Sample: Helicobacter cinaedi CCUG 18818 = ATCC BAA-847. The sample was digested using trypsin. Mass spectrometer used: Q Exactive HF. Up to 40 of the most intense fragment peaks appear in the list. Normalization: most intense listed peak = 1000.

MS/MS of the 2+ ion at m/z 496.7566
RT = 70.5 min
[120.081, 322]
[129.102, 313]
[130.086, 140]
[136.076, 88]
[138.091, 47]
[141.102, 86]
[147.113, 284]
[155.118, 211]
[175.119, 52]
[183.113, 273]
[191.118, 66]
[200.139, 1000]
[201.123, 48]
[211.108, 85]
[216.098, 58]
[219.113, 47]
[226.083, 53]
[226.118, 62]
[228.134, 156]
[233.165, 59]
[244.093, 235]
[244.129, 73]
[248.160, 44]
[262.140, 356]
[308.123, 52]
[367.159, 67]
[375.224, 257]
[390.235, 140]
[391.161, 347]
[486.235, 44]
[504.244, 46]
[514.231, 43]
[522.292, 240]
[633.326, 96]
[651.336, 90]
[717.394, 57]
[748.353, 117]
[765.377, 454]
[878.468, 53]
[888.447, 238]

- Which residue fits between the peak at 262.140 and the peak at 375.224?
  The separation is 113.084, consistent with leucine or isoleucine (L/I) at residue mass 113.084.

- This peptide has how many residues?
  Residues: 8.

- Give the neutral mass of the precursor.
  991.499 Da, obtained as 2 × (m/z − 1.00728).

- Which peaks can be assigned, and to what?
  120.081 (imm F); 129.102 (y1-H2O); 130.086 (y1-NH3); 147.113 (y1); 200.139 (a2); 211.108 (b2-NH3); 216.098 (int NE-CO); 226.083 (int NE-H2O); 228.134 (b2); 244.093 (int NE); 244.129 (y2-H2O); 262.140 (y2); 375.224 (y3); 391.161 (int NEF); 504.244 (int LNEF); 522.292 (y4); 633.326 (y5-H2O); 651.336 (y5); 748.353 (y6-NH3); 765.377 (y6); 878.468 (y7)

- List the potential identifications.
  1) NLNEFLDK: 0.99